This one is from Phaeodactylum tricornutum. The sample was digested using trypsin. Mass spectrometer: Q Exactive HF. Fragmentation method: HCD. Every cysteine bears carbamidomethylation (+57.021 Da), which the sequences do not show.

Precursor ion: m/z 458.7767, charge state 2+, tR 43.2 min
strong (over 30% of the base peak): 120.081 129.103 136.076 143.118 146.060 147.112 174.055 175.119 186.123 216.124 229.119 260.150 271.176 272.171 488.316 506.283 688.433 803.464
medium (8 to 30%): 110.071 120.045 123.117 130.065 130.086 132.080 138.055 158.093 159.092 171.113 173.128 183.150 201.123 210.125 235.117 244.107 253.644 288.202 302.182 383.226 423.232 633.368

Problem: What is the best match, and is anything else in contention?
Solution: IDSITVLR
Probability correct: 0.99
Could also be: -

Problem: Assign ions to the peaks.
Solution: 175.119 [y1]; 803.464 [y7]; 688.433 [y6]; 271.176 [y2-NH3]; 488.316 [y4]; 229.119 [b2]; 201.123 [a2]; 158.093 [y1-NH3]; 288.202 [y2]

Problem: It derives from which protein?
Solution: Large ribosomal subunit protein bL19c (rpl19, A0T0C7), residues 86 to 93.

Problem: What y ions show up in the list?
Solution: y1, y2, y4, y6 and y7.

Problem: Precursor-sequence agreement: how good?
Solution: Theoretical m/z 458.7767; mass error -0.1 ppm.